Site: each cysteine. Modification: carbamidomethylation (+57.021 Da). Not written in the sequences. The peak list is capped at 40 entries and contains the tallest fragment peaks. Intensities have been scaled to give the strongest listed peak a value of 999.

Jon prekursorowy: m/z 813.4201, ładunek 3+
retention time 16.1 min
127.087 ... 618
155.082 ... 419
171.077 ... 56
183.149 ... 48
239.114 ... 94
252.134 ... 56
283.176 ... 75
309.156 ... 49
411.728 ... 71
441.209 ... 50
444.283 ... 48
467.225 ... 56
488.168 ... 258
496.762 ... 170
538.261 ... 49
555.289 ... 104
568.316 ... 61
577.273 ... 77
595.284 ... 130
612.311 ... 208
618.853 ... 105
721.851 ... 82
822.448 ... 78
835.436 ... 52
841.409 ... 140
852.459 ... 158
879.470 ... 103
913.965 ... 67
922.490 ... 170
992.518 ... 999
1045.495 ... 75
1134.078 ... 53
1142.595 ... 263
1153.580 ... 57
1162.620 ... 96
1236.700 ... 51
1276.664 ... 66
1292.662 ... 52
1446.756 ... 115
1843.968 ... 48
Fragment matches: 555.289 (y5+), 612.311 (y6+ +G), 822.448 (y8+ +PI), 411.728 (y8++), 879.470 (y9+ +G), 992.518 (y10+ +P(ox)), 496.762 (y10++), 1162.620 (y12+ +GL), 1276.664 (y13+ +N), 1843.968 (y19+), 922.490 (y19++), 1142.595 (y25++), 155.082 (b2+ +GP), 252.134 (b3+ +P), 309.156 (b4+ +G), 467.225 (b6+ +SA), 595.284 (b8+ +GA), 441.209 (y4-NH3+), 538.261 (y5-NH3+), 1134.078 (y25-NH3++), 577.273 (b8-H2O+), 127.087 (a2+), 171.077 (internal P(ox)G), 283.176 (internal PGK)
Peptide call: GPPGSAGAPGKDGLNGLP(ox)GPIGPP(ox)GP(ox)R
Confidence: very low
Other possibilities: GPPGSAGAPGKDGLNGLP(ox)GPIGP(ox)P(ox)GPR (very low)
Localization is not certain.

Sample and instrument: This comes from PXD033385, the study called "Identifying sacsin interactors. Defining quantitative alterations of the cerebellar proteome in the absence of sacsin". Species in the dataset: Homo sapiens and Mus musculus. Sample details: strain: SH-SY5Y; material: SH-SY5Y cells differentiated into neurons; genotype: wild type; treatment: anti-sacsin immunoprecipitation; extract: sacsin immunoprecipitation eluate; method: Q Exactive HF. Cleaved with trypsin. The method of fragmentation was HCD.